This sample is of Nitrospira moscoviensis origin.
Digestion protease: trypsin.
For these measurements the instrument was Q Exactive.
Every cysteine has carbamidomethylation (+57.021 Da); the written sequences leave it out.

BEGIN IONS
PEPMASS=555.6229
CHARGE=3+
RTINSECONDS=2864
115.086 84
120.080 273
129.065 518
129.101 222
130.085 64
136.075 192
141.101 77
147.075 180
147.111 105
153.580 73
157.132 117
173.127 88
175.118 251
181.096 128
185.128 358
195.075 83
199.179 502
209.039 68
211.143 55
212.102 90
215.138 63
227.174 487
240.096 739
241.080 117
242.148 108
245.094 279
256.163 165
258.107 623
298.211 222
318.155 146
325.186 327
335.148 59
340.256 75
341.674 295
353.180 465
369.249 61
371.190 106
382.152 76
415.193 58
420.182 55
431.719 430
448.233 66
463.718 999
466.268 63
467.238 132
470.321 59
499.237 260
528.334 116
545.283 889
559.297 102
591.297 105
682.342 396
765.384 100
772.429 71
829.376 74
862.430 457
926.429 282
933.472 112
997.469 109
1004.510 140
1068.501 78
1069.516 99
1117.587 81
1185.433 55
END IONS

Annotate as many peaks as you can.
mz,ion
175.118,y1
335.148,y2
448.233,y3
545.283,y4
682.342,y5
341.674,y5²⁺
829.376,y6
415.193,y6²⁺
926.429,y7
463.718,y7²⁺
997.469,y8
499.237,y8²⁺
1068.501,y9
591.297,y10²⁺
258.107,b2
371.190,b3
765.384,y6-CH4SO
862.430,y7-CH4SO
431.719,y7-CH4SO²⁺
933.472,y8-CH4SO
467.238,y8-CH4SO²⁺
1004.510,y9-CH4SO
1117.587,y10-CH4SO
559.297,y10-CH4SO²⁺
240.096,b2-H2O
241.080,b2-NH3
353.180,b3-H2O
466.268,b4-H2O
157.132,internal LA-CO
185.128,internal LA
199.179,internal II-CO
211.143,internal PL
227.174,internal II
242.148,internal QI
245.094,internal PM(+15.99)
256.163,internal LAA
298.211,internal ILA
340.256,internal IIL
369.249,internal ILAA
382.152,internal PM(+15.99)H

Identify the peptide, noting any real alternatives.
EQIILAAPM(+15.99)HPLCR
Estimated confidence: near certain
Competing matches: none in contention